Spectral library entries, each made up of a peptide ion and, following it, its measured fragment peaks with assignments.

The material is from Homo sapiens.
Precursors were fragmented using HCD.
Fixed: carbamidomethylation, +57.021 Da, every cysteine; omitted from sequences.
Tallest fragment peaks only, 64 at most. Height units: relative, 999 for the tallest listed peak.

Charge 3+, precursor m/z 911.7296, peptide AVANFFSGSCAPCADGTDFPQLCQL
101.071 228 Q immonium
115.087 403
120.081 471 F immonium
132.102 106 y1
133.043 413 C(cam) immonium
143.118 289 a2
167.081 116
171.113 353 b2
178.064 220
186.088 135
197.128 205
198.123 119
226.118 999
230.096 178
238.118 123
242.150 834 b3
243.133 418 y2-NH3
258.090 340
260.160 325 y2
272.069 128
274.122 197
289.096 500
311.171 105
329.128 223 int CAP
333.156 200 int ANF
339.203 469 int PQL
347.103 76 int CAD
356.192 137 b4
385.154 96
402.181 283 y3-H2O
403.164 349 y3-NH3
408.226 120
420.191 370 y3
435.201 82
444.154 621 int PCAD
458.238 130
463.206 80
471.244 91
475.269 82 a5
486.224 101
499.233 242 int PQLC
501.175 91 int PCADG
503.260 260 b5
516.257 143
533.277 76 y4
584.214 97
588.299 171
605.312 85
627.293 253 int PQLCQ
633.310 117
650.330 145 b6
699.237 205
717.250 412
737.362 81 b7
741.362 213 y6-NH3
758.387 810 y6
836.312 100
846.298 128
864.304 162
905.462 130 y7
932.420 77
1089.432 102
1095.462 100 b11-NH3
1112.482 127 b11
Assignment confidence: near certain

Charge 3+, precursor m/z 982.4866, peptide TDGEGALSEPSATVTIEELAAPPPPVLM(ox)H
156.076 35 y1
169.134 34 int PV-CO
187.144 39 int TI-CO
195.113 29 int PP
197.128 23 int PV
215.139 60 int TI
241.081 25 int EE-H2O
243.133 50 int IE
259.092 98 int EE
284.159 26
314.170 22 int ELA
344.181 65 int TIE
355.189 32 y6^2
372.176 75 int IEE
403.146 31 b4
403.714 32 y7^2
420.241 25 y8-CH4SO^2
452.241 169 y8^2
473.223 56 int TIEE
488.286 28 int PPPPV
513.194 56 b6-H2O
531.204 78 b6
539.283 36
557.291 33 int PSATVT
601.370 21 int PPPPVL
612.316 31 y5
616.292 27 a7
626.278 67 b7-H2O
644.288 99 b7
645.371 87 y6-CH4SO
649.297 35
684.407 26
699.822 75
708.828 54
709.372 192 y6
729.266 28
731.318 40 b8
742.424 60 y7-CH4SO
748.405 27
756.364 152
766.415 38
799.418 63
806.423 189 y7
829.890 28
830.388 32
839.476 374 y8-CH4SO
842.351 93 b9-H2O
860.361 149 b9
903.474 999 y8
910.518 24 y9-CH4SO
928.460 125
974.512 99 y9
1041.545 32
1045.548 62 y10
1115.487 40 b12
1144.536 24
1198.522 27 b13-H2O
1216.532 31 b13
1297.588 61 b14-H2O
1315.597 87 b14
1398.642 83 b15-H2O
1416.645 64 b15
1529.730 37 b16
1787.801 23 b18
Assignment confidence: near certain